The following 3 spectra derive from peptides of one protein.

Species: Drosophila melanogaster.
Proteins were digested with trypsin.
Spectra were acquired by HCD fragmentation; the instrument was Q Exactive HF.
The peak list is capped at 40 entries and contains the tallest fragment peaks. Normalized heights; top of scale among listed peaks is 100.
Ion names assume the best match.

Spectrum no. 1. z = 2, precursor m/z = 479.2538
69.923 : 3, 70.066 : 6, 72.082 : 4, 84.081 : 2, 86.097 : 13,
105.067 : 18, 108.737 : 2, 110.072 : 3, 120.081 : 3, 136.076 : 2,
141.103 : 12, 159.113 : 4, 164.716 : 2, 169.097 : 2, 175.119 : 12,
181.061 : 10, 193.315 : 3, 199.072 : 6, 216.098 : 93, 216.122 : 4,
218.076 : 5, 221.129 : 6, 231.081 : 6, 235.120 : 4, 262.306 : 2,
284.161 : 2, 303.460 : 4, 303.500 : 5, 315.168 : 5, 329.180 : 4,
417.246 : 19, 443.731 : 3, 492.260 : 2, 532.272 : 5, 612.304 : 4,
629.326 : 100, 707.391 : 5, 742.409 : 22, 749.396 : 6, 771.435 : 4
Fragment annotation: 70.066 Imm-P; 86.097 Imm-L/I; 175.119 y1; 199.072 b2-NH3; 216.098 b2; 315.168 y5++; 329.180 b3; 417.246 y3; 532.272 y4; 612.304 y5-NH3; 629.326 y5; 742.409 y6
Ranking:
1) SQIPDLER - firm, 99%

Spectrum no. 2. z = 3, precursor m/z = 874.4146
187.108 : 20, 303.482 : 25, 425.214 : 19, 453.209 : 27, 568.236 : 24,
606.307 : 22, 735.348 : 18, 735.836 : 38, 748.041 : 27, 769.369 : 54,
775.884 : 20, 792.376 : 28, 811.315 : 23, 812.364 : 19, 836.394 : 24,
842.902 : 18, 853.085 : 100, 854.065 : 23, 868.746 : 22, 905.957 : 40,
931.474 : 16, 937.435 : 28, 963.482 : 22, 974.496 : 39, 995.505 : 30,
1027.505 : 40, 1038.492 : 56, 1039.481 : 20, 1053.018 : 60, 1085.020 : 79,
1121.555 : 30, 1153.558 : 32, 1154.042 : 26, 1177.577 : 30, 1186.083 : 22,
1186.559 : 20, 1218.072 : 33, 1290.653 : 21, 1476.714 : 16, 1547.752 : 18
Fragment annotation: 187.108 b2; 425.214 a4; 453.209 b4; 568.236 b5; 606.307 y5; 735.348 y6; 735.836 b12++; 769.369 y19+++; 775.884 y13++; 792.376 b13++; 811.315 b7; 836.394 y7; 842.902 b14++; 853.085 precursor-CH4SO+++; 868.746 precursor-NH3+++; 905.957 y15++; 931.474 y16-CH4SO++; 937.435 y8; 963.482 y16++; 974.496 y9-CH4SO; 995.505 y17-CH4SO++; 1027.505 y17++; 1038.492 y9; 1053.018 y18-CH4SO++; 1085.020 y18++; 1121.555 y19-CH4SO++; 1153.558 y19++; 1218.072 y20++
Ranking:
1) SVEHDQDFLRDQITTTEVNM[+15.9949]AR - firm, 99%

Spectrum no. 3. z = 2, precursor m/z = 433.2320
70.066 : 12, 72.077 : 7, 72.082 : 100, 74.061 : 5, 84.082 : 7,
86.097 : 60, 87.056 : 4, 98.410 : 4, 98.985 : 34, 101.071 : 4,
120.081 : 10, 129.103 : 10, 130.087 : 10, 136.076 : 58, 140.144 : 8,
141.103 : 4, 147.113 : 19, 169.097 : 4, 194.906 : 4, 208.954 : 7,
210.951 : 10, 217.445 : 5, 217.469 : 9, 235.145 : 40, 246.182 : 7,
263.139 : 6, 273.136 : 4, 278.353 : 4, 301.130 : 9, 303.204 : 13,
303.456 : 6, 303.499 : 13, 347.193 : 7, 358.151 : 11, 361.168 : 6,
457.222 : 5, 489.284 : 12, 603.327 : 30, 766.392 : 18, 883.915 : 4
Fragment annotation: 72.082 Imm-V; 84.082 Imm-K-NH3; 87.056 Imm-N; 129.103 y1-H2O; 130.087 y1-NH3; 136.076 Imm-Y; 147.113 y1; 235.145 a2; 246.182 y2; 263.139 b2; 273.136 NW-CO internal; 301.130 NW internal; 303.204 y3; 358.151 NWG internal; 457.222 NWGV internal; 489.284 y4; 603.327 y5; 766.392 y6
Ranking:
1) VYNWGVK - firm, 99%

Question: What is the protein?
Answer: Prefoldin subunit 3 (mgr, Q9VGP6).

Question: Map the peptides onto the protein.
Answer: SQIPDLER (74-81), SVEHDQDFLRDQITTTEVNMAR (152-173), VYNWGVK (174-180).

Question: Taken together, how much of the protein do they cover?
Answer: A total of 37 of 194 residues (19%).